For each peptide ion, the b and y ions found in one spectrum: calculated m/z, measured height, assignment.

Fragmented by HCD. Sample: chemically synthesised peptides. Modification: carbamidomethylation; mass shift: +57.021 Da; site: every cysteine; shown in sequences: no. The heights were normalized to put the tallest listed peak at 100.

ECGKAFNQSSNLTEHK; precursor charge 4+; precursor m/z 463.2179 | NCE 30
147.1128	15	y1+
207.1108	3	y3++
257.6346	7	y4++
284.1717	37	y2+
290.0805	7	b2+
314.1767	4	y5++
371.1981	9	y6++
404.1763	2	b7++
413.2143	20	y3+
414.7141	12	y7++
458.2302	30	y8++
468.2056	4	b8++
514.2620	100	y4+
520.9304	8	y14+++
522.2595	3	y9++
546.2341	3	b5+
568.5862	3	b15+++
579.2809	4	y10++
627.3461	30	y5+
688.3337	6	y12++
741.3890	20	y6+
828.4210	20	y7+
915.4531	18	y8+

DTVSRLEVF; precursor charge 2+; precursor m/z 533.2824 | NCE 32
166.0863	66	y1+
217.0819	21	b2+
265.1547	17	y2+
280.1454	1	b5++
316.1503	2	b3+
336.6874	1	b6++
394.1973	1	y3+
401.2087	2	b7++
403.1823	1	b4+
425.2451	1	y7++
450.7429	1	b8++
559.2834	10	b5+
663.3824	5	y5+
672.3675	8	b6+
750.4145	55	y6+
801.4101	100	b7+
849.4828	51	y7+
900.4785	37	b8+
950.5306	1	y8+

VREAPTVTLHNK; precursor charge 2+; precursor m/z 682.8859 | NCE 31
147.1128	5	y1+
256.1768	5	b2+
261.1557	54	y2+
377.2163	1	b7++
385.2194	6	b3+
398.2146	46	y3+
427.7402	9	b8++
456.2565	7	b4+
511.2987	10	y4+
552.8116	50	b10++
553.3093	26	b5+
609.8331	66	b11++
612.3464	13	y5+
633.3517	2	y11++
654.3569	7	b6+
711.4148	3	y6+
753.4254	20	b7+
812.4625	1	y7+
854.4730	28	b8+
909.5153	8	y8+
967.5571	100	b9+
980.5524	4	y9+
1104.6160	41	b10+
1109.5950	7	y10+
1218.6589	2	b11+

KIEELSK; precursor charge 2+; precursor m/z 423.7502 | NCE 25
147.1128	26	y1+
234.1448	21	y2+
242.1863	4	b2+
347.2289	12	y3+
476.2715	10	y4+
500.2715	3	b4+
605.3141	81	y5+
613.3555	9	b5+
700.3876	11	b6+
718.3981	100	y6+

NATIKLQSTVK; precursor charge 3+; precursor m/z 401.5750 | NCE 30
147.1128	76	y1+
186.0873	27	b2+
246.1812	22	y2+
347.2289	31	y3+
402.2529	92	y7++
434.2609	55	y4+
458.7949	47	y8++
509.3188	36	y9++
544.8373	11	y10++
562.3195	34	y5+
675.4036	100	y6+
803.4985	76	y7+
916.5826	5	y8+

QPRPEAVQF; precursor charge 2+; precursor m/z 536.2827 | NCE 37
166.0863	91	y1+
294.1448	16	y2+
382.2197	9	b3+
453.7432	7	b8++
608.3151	31	b5+
679.3522	96	b6+
778.4206	100	b7+
906.4792	21	b8+